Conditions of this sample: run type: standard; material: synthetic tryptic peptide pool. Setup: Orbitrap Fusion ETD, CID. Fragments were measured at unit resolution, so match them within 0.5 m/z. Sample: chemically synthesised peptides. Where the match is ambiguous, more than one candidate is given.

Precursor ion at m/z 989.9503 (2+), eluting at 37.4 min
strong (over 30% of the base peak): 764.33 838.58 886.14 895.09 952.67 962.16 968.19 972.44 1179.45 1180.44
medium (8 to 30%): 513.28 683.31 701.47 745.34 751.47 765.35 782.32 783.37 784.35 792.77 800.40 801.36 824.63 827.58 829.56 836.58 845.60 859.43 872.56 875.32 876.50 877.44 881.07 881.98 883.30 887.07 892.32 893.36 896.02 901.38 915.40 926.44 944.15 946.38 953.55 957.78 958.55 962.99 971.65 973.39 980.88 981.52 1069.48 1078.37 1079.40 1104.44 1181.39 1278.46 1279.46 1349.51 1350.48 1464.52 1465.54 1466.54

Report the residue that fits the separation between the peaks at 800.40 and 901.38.
Gap of 100.98 observed, consistent with residue mass 101.05 for threonine (T).

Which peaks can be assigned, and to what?
952.67 b17++
1179.45 y9
895.09 b16++
1180.44 y9 iso1
838.58 b15++
764.33 y6
1078.37 y8
782.32 b9-H2O or y13++
800.40 b9
1079.40 y8 iso1
876.50 y15++
1464.52 y12
1465.54 y12 iso1
892.32 y7
1278.46 y10
980.88 precursor-H2O++
765.35 y6 iso1
1349.51 y11
1350.48 y11 iso1
875.32 y7-NH3
901.38 b10
1069.48 b11-H2O
893.36 y7 iso1
701.47 b8
683.31 b8-H2O
1279.46 y10 iso1

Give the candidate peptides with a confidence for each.
  VAGSTVDAVTWQHC(cam)YIDG - 99%

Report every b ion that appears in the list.
b8, b9, b10, b15, b16 and b17.

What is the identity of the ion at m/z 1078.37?
The peak at m/z 1078.37 belongs to y8, i.e. the last 8 residues (WQHCYIDG), charge 1+.

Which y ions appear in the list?
y6, y7, y8, y9, y10, y11, y12 and y15.